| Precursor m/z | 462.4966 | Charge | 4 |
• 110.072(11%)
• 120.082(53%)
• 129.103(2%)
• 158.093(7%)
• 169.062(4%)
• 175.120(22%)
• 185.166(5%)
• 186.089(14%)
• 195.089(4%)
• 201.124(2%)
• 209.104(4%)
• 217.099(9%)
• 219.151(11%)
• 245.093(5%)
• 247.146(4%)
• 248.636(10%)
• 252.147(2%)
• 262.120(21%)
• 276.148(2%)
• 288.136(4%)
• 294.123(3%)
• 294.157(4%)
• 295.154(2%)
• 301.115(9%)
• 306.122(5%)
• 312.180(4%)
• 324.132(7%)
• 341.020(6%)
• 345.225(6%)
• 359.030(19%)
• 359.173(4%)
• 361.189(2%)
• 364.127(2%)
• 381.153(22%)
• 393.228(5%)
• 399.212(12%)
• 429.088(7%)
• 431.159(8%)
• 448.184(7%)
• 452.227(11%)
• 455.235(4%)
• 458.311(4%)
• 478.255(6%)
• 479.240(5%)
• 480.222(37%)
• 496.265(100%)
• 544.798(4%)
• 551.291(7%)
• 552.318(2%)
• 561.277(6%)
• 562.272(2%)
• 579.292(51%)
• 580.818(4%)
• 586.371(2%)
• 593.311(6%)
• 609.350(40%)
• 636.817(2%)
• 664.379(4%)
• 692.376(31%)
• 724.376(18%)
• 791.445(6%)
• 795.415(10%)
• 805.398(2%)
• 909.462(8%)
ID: DAHGVVIVFNADIPSHR [99%]
Share of listed intensity explained: 83% | Cleavages seen: 14 of 16 | Protein: Intraflagellar transport protein 22 homolog (IFT22, Q9H7X7) | Location: 80-96
Peak assignments: 496.265: y4; 120.082: imm F; 579.292: b6; 609.350: y5; 480.222: b5; 692.376: b7; 175.120: y1; 381.153: b4; 262.120: internal-FN; 724.376: y6; 186.089: internal-NA; 399.212: y3; 219.151: internal-VF-CO; 452.227: a5; 110.072: imm H; 795.415: y7; 248.636: y4++; 301.115: internal-NAD; 909.462: y8; 324.132: b3; 448.184: internal-FNAD; 158.093: y1-NH3; 791.445: b8; 561.277: b6-H2O; 478.255: y4-H2O; 479.240: y4-NH3; 306.122: b3-H2O; 393.228: internal-HGVV; 664.379: a7; 169.062: b2-H2O; 455.235: y8++; 294.157: internal-HGV; 312.180: y2; 195.089: internal-HG; 247.146: internal-VF; 209.104: internal-AH; 361.189: internal-VFN; 295.154: y2-NH3

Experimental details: Material from Homo sapiens was analysed. Digested with trypsin. The method of fragmentation was HCD.